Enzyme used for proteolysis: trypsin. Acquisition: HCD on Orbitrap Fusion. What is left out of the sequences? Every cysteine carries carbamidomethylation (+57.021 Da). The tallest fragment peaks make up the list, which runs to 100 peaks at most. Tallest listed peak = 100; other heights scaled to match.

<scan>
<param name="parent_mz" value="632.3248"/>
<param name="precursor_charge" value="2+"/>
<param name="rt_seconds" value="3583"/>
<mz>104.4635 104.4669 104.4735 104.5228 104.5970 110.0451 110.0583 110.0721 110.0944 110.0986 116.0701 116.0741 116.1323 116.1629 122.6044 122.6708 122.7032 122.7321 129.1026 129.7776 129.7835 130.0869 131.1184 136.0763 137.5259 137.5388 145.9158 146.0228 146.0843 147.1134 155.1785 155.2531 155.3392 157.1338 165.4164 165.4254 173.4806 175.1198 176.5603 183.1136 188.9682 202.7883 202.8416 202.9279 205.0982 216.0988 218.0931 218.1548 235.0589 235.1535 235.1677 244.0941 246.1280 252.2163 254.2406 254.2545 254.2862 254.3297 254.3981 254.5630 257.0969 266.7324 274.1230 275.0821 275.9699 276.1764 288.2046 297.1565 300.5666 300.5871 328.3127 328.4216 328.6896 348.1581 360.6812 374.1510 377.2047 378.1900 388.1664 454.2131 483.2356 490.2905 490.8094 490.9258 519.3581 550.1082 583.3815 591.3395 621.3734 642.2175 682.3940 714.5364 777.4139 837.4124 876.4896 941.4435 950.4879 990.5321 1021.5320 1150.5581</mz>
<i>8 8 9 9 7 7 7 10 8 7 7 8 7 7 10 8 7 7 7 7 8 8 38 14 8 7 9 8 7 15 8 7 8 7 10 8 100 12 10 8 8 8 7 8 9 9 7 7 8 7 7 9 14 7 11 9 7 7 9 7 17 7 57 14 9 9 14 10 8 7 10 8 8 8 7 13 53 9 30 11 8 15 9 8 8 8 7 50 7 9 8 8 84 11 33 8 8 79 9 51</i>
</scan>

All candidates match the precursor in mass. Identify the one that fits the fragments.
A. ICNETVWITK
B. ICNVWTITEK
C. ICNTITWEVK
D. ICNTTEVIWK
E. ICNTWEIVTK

B (ICNVWTITEK). The counts of b and y ions that match are 6 for A, 10 for B, 6 for C, 6 for D and 6 for E.

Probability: 0.99
Assigned peaks:
777.4139,y6
990.5321,y8
274.1230,b2
377.2047,y3
1150.5581,y9
591.3395,y5
876.4896,y7
388.1664,b3
490.2905,y4
147.1134,y1
246.1280,a2
374.1510,internal CNV
130.0869,y1-NH3
129.1026,y1-H2O